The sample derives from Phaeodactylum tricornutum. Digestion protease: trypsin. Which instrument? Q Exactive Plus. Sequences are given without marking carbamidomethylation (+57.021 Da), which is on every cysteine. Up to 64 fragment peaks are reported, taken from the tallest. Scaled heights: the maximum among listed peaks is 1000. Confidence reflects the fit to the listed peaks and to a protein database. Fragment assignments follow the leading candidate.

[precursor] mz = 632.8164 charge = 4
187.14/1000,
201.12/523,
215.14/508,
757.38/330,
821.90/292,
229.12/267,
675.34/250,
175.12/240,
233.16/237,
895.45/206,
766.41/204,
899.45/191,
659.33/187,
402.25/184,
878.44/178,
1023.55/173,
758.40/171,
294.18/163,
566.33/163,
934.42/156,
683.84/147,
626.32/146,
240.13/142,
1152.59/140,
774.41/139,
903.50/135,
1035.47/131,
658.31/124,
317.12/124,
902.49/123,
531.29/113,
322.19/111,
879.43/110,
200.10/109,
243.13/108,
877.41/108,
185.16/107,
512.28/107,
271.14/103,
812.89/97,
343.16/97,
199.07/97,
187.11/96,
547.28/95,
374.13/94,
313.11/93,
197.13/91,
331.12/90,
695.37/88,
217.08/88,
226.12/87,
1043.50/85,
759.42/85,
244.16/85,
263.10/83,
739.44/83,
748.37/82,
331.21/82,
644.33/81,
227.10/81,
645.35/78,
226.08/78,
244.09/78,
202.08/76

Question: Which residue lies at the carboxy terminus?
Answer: K, that is, lysine.

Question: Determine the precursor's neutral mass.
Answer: Take the m/z, subtract 1.00728, multiply what remains by 4, and you get 2527.236 Da.

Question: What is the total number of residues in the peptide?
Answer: Residues: 22.

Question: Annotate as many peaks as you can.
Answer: 187.14 is a_2, 197.13 is b_2-H2O, 199.07 is internal SE-H2O, 201.12 is internal VE-CO, 202.08 is internal NS, 215.14 is b_2, 217.08 is internal SE, 226.08 is internal EN-H2O, 229.12 is internal VE, 243.13 is internal EI, 244.09 is internal EN, 263.10 is internal FD, 294.18 is y_2, 313.11 is internal ENS-H2O, 331.12 is internal ENS, 343.16 is internal VEN, 512.28 is y_9++, 566.33 is y_5, 626.32 is y_11++, 644.33 is b_6, 675.34 is y_12-NH3++, 683.84 is y_12++, 695.37 is y_6, 748.37 is y_13-H2O++, 757.38 is y_13++, 766.41 is y_7, 812.89 is y_14-H2O++, 821.90 is y_14++, 878.44 is y_15++, 895.45 is y_8, 1023.55 is y_9, 1043.50 is y_18++, 1152.59 is y_10

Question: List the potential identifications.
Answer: TLVENSEIEFDVEKEAESGKFK [0.99]

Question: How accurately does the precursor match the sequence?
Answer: Calculated m/z 632.8155 implies an error of +1.4 ppm.

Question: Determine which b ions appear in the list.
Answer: b2 and b6.

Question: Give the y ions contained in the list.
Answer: y2, y5, y6, y7, y8, y9, y10, y11, y12, y13, y14, y15 and y18.

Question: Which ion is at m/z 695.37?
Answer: The identity of the m/z 695.37 peak is y_6: the last 6 residues (ESGKFK), charge 1+.